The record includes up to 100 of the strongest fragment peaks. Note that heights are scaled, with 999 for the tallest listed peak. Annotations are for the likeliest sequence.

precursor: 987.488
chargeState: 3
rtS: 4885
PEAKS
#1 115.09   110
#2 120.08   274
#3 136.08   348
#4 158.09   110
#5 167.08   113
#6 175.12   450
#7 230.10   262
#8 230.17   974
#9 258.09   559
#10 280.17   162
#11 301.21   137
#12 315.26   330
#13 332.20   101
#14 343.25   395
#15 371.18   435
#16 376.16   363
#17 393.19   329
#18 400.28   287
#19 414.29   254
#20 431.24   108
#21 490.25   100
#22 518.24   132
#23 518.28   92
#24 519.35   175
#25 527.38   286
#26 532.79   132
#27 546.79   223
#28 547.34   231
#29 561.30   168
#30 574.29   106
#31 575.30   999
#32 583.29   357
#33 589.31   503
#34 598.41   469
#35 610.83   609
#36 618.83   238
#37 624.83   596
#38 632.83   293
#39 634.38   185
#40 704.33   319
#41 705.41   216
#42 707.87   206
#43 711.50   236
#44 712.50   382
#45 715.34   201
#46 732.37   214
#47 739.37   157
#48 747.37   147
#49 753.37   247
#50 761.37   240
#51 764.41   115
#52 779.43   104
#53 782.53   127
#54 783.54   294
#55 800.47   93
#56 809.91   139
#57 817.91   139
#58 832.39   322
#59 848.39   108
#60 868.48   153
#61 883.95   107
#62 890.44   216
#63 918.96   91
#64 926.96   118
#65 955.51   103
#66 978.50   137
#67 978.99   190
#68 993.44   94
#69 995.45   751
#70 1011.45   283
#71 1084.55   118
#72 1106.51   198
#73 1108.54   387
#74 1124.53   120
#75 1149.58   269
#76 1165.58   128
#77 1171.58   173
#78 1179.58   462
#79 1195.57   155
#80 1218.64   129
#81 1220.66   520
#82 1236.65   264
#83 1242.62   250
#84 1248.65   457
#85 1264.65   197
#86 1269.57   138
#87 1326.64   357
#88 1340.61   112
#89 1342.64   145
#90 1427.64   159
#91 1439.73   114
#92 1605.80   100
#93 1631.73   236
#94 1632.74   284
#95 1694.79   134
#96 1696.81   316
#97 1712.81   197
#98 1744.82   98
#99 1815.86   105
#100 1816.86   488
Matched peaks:
175.12,y1
431.24,y4
589.31,y6
704.33,y7
832.39,y8
995.45,y9
1108.54,y10
1179.58,y11
1326.64,y12
1439.73,y13
1712.81,y15
779.43,b4
546.79,b7^2
1149.58,b8
575.30,b8^2
1248.65,b9
624.83,b9^2
761.37,b11^2
817.91,b12^2
926.96,b14^2
158.09,y1-NH3
1694.79,y15-H2O
1220.66,a9
332.20,int. LFA
120.08,imm F
136.08,imm Y
230.17,whole tag
Hits:
- (tmt)-RTYEQGQGVP(ox)C(cam)LFAIYQDASGQAR - fair, 75%

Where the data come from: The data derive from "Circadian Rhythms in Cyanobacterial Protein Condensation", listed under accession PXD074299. The biological material was derived from Synechococcus elongatus PCC 7942 = FACHB-805. Recorded for this sample: strain: PCC 7942; time: dawn; extract: soluble supernatant fraction. Protease for the digest: trypsin. Instrument: Orbitrap Fusion Lumos; fragmentation: HCD.